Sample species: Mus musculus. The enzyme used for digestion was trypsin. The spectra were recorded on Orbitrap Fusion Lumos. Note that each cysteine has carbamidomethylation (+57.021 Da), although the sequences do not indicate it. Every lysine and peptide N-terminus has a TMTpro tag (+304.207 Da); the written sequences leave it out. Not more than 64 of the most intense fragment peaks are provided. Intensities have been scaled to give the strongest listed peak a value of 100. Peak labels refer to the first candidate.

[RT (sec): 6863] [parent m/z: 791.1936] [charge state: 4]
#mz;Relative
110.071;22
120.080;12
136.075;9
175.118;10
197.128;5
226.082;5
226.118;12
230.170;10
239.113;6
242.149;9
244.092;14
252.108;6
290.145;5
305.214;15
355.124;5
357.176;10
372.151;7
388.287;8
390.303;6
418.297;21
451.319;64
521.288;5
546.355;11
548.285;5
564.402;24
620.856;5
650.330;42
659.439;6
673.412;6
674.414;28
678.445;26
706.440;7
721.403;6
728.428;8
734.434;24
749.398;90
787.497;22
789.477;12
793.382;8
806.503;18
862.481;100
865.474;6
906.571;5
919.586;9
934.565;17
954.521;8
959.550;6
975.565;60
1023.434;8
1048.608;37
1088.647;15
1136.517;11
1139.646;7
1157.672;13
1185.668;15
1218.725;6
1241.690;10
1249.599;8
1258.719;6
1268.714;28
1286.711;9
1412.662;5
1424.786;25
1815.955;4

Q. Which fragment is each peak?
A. y1 +K 451.319, y2 +L 564.402, y3 +N 678.445, y4 +Q 806.503, y5 +I 919.586, y8 +GLE 1218.725, b2 +SE 521.288, b3 +E 650.330, b4 +V 749.398, b5 +L 862.481, b6 +L 975.565, b7 +L 1088.647, b13 1815.955, y4-NH3 789.477, a4 721.403, int LQ 242.149, int QD 244.092, int LQD 357.176, int QDQ 372.151, cleaved tag 305.214

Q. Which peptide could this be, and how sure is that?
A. SEEVLLLQDQINEQGLEIQNLK, probability 99%

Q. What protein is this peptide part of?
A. Golgb1 protein (Golgb1, B2RWW2), residues 1325 to 1346.

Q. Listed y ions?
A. y1, y2, y3, y4, y5 and y8.

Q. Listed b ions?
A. b2, b3, b4, b5, b6, b7 and b13.

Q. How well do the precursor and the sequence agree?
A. The calculated m/z equals 791.1942; accordingly, the error equals -0.7 ppm.